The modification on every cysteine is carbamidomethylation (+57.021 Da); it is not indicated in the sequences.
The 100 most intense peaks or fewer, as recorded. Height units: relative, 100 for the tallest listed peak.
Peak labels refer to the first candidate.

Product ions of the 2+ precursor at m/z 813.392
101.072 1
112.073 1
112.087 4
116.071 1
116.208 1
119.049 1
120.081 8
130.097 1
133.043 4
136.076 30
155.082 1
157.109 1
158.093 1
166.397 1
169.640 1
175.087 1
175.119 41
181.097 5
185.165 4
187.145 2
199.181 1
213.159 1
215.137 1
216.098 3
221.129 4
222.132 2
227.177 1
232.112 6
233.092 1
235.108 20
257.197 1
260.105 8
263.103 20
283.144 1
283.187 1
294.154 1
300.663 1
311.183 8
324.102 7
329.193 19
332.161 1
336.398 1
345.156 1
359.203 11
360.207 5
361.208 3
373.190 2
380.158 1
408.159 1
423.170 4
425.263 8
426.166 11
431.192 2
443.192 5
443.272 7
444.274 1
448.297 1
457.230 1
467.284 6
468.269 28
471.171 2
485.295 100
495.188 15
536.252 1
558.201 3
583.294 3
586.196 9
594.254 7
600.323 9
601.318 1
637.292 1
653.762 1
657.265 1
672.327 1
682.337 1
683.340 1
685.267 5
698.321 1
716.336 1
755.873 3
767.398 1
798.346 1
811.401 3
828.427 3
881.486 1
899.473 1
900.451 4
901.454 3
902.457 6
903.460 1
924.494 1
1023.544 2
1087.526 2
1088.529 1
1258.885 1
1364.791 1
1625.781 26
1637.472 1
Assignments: y1 = 175.12 | y4 = 485.30 | y5 = 600.32 | y7 = 828.43 | y11²⁺ = 682.34 | y12²⁺ = 755.87 | b2 = 263.10 | b3 = 426.17 | b4 = 586.20 | b5 = 685.27 | b6 = 798.35 | y1-H2O = 157.11 | y1-NH3 = 158.09 | y4-H2O = 467.28 | y4-NH3 = 468.27 | y5-NH3 = 583.29 | y6-NH3 = 698.32 | y7-NH3 = 811.40 | y8-NH3 = 924.49 | b3-H2O = 408.16 | a2 = 235.11 | a4 = 558.20 | a5 = 657.27 | parent = 1625.78 | int PG = 155.08 | int VI-CO = 185.17 | int IL-CO = 199.18 | int VI = 213.16 | int IL = 227.18 | int CV-CO = 232.11 | int CV = 260.11 | int PGR = 311.18 | int YC = 324.10 | int CVI = 373.19 | int YCV = 423.17 | int ILDD = 457.23 | int FYC = 471.17 | int YCVI = 536.25 | R-NH3 immonium = 112.09 | F immonium = 120.08 | C(cam) immonium = 133.04 | Y immonium = 136.08
Putative peptide: DFYCVILDDPGRR - 99%
PTMs: only the fixed ones | Calculated mass: 1624.7668 Da | Bonds covered: 9 of 12 | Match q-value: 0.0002 | Measured neutral mass: 1624.769 Da

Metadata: Conditions of this sample: organism: Treponema pedis; material: cell pellet. The digesting enzyme was trypsin. Spectrometer: Q Exactive.